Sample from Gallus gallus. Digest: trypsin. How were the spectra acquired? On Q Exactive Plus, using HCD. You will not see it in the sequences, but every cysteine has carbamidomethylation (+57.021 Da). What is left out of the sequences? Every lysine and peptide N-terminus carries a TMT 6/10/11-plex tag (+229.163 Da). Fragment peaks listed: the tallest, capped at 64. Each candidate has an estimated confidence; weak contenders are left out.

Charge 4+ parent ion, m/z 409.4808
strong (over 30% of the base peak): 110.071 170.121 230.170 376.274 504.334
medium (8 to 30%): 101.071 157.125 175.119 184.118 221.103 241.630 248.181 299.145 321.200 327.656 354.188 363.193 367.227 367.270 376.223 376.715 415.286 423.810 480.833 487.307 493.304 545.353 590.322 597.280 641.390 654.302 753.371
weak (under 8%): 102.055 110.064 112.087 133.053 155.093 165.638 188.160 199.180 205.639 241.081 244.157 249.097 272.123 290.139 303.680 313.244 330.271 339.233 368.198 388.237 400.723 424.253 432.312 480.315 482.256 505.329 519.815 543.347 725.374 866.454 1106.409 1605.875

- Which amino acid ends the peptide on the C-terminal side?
  Lysine (K)

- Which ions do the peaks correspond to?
  376.274 = y1 +K | 504.334 = y2 +Q | 641.390 = y3 +H | 321.200 = y3++ | 519.815 = y7++ | 367.227 = b1 +H | 184.118 = b1++ | 482.256 = b2 +D | 241.630 = b2++ | 597.280 = b3 +D | 299.145 = b3++ | 654.302 = b4 +G | 327.656 = b4++ | 753.371 = b5 +V | 866.454 = b6 +L | 487.307 = y2-NH3 | 244.157 = y2-NH3++ | 376.715 = y4-NH3++ | 290.139 = b3-H2O++ | 339.233 = a1 | 725.374 = a5 | 272.123 = DGV internal | 101.071 = Q immonium | 110.071 = H immonium | 230.170 = intact tag

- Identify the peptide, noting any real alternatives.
  1. HDDGVLQHQK - high

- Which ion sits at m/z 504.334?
  That's y2 at m/z 504.334, in other words the last 2 residues (QK), charge 1+.